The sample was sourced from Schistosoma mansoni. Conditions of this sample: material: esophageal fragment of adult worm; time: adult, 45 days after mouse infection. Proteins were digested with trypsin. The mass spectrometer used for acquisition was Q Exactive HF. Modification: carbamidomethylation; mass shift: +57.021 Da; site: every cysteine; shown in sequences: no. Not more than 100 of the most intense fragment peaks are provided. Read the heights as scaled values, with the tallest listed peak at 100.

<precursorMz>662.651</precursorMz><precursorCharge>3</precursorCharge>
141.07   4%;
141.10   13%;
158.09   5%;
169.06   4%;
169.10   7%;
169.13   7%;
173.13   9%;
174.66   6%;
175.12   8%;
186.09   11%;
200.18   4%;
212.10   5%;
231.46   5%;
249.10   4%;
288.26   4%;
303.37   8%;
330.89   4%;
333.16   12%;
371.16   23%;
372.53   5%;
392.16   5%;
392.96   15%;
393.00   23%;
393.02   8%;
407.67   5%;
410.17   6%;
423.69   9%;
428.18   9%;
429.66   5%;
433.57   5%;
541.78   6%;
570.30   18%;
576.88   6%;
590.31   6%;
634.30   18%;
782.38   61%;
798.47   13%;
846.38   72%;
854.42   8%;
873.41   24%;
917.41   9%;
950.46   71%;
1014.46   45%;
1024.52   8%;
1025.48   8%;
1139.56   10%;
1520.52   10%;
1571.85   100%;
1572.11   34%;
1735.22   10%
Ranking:
1) QGFLGPGTDVPAPDM(ox)GTGPR - 90%
PTMs: oxidation on M15; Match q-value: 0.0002; Taxon: Schistosoma mansoni; Precursor neutral mass: 1984.931 Da; Residues the ladder does not order: Q1-G2, L4-D9, P13-D14, M15-P19
What each peak is: 846.38 y8; 950.46 y10-CH4SO; 782.38 y8-CH4SO; 1014.46 y10; 873.41 b9; 371.16 internal PGTD; 570.30 y6-CH4SO; 634.30 y6; 333.16 b3; 186.09 b2; 917.41 y9; 423.69 y8(2+); 175.12 y1; 212.10 internal GPG; 158.09 a2; 169.06 b2-NH3